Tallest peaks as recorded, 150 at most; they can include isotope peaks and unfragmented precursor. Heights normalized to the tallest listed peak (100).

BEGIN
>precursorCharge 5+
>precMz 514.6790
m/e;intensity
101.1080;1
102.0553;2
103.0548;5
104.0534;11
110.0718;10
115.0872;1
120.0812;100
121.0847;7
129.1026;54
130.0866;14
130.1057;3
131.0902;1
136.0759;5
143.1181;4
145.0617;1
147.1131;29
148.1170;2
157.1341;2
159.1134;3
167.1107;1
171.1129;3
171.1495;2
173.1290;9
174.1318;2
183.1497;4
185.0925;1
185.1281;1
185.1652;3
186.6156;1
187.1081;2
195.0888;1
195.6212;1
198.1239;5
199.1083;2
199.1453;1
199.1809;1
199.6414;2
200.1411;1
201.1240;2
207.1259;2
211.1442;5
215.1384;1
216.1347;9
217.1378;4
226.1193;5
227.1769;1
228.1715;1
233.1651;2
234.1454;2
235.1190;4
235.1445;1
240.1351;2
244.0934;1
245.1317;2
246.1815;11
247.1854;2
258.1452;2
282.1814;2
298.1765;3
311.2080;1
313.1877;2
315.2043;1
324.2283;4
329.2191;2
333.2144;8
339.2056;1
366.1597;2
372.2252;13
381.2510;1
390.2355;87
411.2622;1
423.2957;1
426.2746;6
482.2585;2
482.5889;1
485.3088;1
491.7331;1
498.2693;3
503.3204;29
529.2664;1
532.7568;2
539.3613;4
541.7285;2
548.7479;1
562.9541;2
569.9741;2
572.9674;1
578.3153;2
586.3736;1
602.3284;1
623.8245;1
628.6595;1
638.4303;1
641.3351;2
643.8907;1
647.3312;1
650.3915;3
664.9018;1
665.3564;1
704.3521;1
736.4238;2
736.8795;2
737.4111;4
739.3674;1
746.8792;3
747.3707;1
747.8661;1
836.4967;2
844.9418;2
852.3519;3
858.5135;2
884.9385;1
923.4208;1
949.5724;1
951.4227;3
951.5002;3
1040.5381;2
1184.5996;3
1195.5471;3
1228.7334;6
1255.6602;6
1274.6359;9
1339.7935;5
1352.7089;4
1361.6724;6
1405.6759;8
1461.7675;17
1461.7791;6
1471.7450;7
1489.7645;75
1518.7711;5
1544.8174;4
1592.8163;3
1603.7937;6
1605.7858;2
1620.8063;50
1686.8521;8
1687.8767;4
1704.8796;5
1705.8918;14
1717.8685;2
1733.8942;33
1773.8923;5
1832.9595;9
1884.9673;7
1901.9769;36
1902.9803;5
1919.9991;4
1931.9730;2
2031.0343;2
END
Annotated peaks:
ion	m/z
y1	147.11
y2	246.18
y3	333.21
y3^2	167.11
y4	390.24
y4^2	195.62
y5	503.32
y6	650.39
y7	737.41
y8	836.50
y9	949.57
y16^2	884.94
y17	1931.97
y18	2031.03
b2	216.13
b3	313.19
b4	426.27
b5	539.36
b6	638.43
b8	858.51
b11	1255.66
b12	1352.71
b13	1489.76
b14	1620.81
b15	1733.89
b16	1832.96
b17	1920.00
y1-H2O	129.10
y1-NH3	130.09
y2-H2O	228.17
y3-H2O	315.20
y4-H2O	372.23
y4-H2O^2	186.62
y4-NH3^2	187.11
y5-H2O	485.31
b2-H2O	198.12
b2-NH3	199.11
b6-NH3^2	311.21
b13-H2O	1471.75
b13-NH3^2	736.88
b14-NH3	1603.79
b17-H2O	1901.98
b17-H2O^2	951.50
a1	101.11
a13	1461.77
a14	1592.82
a15	1705.89
LG-CO internal	143.12
GS internal	145.06
LG internal	171.11
PI-CO internal	183.15
SP internal	185.09
GH internal	195.09
IL-CO internal	199.18
PH-CO internal	207.13
PI internal	211.14
MI-CO internal	217.14
IL internal	227.18
PH internal	235.12
LGS-H2O internal	240.14
MI internal	245.13
LGS internal	258.15
SPI internal	298.18
PIL internal	324.23
PHM internal	366.16
SPIL internal	411.26
PILV internal	423.30
PHMIV internal	578.32
imm. E	102.06
imm. M	104.05
imm. H	110.07
imm. F	120.08
imm. Y	136.08
imm. F+i	121.08
y1-H2O+i	130.11
y1-NH3+i	131.09
y1+i	148.12
y2+i	247.19
b17-H2O+i	1902.98
Top hit: KSPILVYGHMEPHMIVSFLGSVK (confident)
Modifications: none
Calculated monoisotopic mass: 2568.3597 Da
Precursor error: -0.4 ppm
Share of listed intensity explained: 80%
Backbone bonds with an ion: 19 of 22
From protein: D-alanine--D-alanyl carrier protein ligase (dltA, P39581)
Species: Bacillus subtilis
Observed mass: 2568.359 Da
Order taken from the database: K1-S2, H9-E11

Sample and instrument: The analysed material came from Bacillus subtilis subsp. subtilis str. 168. Sample details: strain: 168. Proteins were proteolysed with trypsin. Instrument used: Q Exactive.